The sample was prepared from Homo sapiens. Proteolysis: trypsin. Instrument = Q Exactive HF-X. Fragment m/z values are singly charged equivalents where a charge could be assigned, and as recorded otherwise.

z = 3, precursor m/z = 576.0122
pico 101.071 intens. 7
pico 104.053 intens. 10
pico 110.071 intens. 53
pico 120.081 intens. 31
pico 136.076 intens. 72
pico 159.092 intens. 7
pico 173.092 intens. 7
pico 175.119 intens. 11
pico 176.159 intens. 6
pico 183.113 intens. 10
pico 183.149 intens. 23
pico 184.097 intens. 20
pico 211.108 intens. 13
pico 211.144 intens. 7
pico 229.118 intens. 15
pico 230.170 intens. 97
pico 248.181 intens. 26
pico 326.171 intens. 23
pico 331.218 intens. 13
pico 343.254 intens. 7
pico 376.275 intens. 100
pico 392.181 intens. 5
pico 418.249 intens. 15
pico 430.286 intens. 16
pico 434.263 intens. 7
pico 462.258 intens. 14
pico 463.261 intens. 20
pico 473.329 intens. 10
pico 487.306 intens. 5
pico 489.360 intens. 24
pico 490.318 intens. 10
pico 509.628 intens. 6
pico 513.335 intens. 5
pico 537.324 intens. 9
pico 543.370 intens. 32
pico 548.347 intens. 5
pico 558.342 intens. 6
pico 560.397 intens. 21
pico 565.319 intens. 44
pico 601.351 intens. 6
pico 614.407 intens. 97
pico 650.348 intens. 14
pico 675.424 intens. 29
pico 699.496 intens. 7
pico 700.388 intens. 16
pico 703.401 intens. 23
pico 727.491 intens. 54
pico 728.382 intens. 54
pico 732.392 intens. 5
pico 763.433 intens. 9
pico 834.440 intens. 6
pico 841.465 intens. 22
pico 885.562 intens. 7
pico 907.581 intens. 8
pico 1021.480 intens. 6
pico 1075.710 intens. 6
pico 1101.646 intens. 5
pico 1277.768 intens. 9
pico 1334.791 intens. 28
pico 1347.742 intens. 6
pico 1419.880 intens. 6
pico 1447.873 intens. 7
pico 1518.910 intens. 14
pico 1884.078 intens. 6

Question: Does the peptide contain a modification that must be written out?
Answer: Yes, record a TMT 6/10/11-plex tag on the N-terminus and a TMT 6/10/11-plex tag on K11.

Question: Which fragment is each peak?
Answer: [(120.081, "imm. F"), (136.076, "imm. Y"), (230.170, "intact tag"), (326.171, "internal-PLD"), (331.218, "b1"), (376.275, "y1"), (418.249, "b2"), (489.360, "y2"), (537.324, "a3"), (543.370, "y3-NH3"), (560.397, "y3"), (565.319, "b3"), (675.424, "y4"), (700.388, "a4"), (728.382, "b4"), (841.465, "b5"), (885.562, "y6")]

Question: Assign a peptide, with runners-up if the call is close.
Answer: {"[+229.1629]-TSFYLPLDAIK[+229.1629]": "near certain"}

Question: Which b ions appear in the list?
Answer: b1, b2, b3, b4 and b5.